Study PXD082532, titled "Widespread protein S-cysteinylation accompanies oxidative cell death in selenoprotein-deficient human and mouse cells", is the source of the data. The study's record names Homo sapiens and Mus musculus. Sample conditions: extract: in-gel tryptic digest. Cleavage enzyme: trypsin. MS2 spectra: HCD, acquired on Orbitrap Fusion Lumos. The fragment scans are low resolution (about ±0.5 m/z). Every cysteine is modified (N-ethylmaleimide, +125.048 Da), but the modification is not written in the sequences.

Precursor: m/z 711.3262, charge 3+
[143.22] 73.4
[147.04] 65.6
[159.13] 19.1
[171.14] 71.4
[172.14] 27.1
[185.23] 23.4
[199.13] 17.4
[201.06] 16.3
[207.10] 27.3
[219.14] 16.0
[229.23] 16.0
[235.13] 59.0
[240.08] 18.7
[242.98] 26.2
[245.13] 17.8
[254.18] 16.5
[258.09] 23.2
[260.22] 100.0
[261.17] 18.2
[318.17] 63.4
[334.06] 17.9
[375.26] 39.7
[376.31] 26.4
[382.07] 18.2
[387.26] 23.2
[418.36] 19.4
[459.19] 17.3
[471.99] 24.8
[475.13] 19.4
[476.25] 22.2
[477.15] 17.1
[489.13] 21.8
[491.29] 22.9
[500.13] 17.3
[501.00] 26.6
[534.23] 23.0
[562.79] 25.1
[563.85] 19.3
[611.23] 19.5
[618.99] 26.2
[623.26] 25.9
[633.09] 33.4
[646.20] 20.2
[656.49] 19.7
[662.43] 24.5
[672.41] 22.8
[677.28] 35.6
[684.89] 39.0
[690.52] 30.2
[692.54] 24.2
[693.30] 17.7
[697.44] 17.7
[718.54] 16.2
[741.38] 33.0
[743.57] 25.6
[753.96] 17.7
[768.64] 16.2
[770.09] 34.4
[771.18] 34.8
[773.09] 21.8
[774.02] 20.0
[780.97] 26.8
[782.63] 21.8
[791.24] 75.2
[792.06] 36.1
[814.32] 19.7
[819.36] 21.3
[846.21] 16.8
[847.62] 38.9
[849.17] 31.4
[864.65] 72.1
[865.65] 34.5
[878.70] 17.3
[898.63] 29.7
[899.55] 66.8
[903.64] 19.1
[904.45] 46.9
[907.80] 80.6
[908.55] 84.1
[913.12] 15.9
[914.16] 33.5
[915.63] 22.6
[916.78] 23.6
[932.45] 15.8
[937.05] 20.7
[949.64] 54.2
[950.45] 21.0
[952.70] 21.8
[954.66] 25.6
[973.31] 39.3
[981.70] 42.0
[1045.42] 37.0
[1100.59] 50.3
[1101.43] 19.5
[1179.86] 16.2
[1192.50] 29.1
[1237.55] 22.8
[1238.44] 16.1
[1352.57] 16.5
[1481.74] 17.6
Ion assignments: 147.04: y1+ +K; 260.22: y2+ +L; 375.26: y3+ +D; 476.25: y4+ +T; 899.55: y7+ +EFF; 1100.59: y9+ +SN; 1237.55: y10+ +H; 1352.57: y11+ +D; 677.28: y11++; 1481.74: y12+ +E; 741.38: y12++; 791.24: y13++ +V; 864.65: y14++ +F; 907.80: y15++ +S; 981.70: y16++ +M[+15.9949]; 171.14: b2+ +GL; 318.17: b3+ +M[+15.9949]; 937.05: b16++; 387.26: b4-H2O+; 534.23: b5-H2O+; 143.22: a2+; 623.26: y5+ or a6+; 1101.43: y9+ M+1; 1238.44: y10+ M+1
Ranking: {"GLM[+15.9949]SFVEDHSNEFFTDLK": 0.99}
Monoisotopic mass: 2130.9568 Da; Error: -0.0 ppm; Matched intensity: 36%; Order taken from the database: G1-L2, S10-N11, E12-F14